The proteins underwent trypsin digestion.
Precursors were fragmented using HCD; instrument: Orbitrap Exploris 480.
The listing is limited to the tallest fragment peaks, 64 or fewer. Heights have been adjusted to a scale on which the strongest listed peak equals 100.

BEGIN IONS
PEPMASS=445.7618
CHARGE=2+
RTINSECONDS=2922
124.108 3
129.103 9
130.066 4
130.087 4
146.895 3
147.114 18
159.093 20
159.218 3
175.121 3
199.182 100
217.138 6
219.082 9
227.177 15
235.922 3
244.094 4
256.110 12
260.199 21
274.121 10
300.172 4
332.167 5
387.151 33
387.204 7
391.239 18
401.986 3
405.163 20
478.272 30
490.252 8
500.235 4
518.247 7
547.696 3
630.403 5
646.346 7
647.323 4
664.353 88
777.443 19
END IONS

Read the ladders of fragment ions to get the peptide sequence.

Charge 2+ and m/z 445.7618 put the neutral mass of the precursor at 889.509 Da.

From the C-terminus, the y series, with water plus one proton (19.018) as its origin:
y1 147.114: +128.096 = K
y2 260.199: +113.085 = L/I
y3 391.239: +131.040 = M
y4 478.272: +87.033 = S
y5 664.353: +186.081 = W
y6 777.443: +113.090 = L/I
MH+ minus the last y ion: 113.07 = L/I

The matching peptide is IIWSMIK; 889.510 Da is its calculated mass. The steps do not tell L from I, so the letters chosen there are not shown by the ladders.

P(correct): 99%
Assignments: y_1-H2O = 129.103, y_1-NH3 = 130.087, y_1 = 147.114, imm. W = 159.093, a_2 = 199.182, int. SM = 219.082, b_2 = 227.177, int. WS-H2O = 256.110, y_2 = 260.199, int. WS = 274.121, int. IW = 300.172, int. SMI = 332.167, int. WSM-H2O = 387.151, int. IWS = 387.204, y_3 = 391.239, int. WSM = 405.163, y_4 = 478.272, int. IWSM = 518.247, y_5-H2O = 646.346, y_5-NH3 = 647.323, y_5 = 664.353, y_6 = 777.443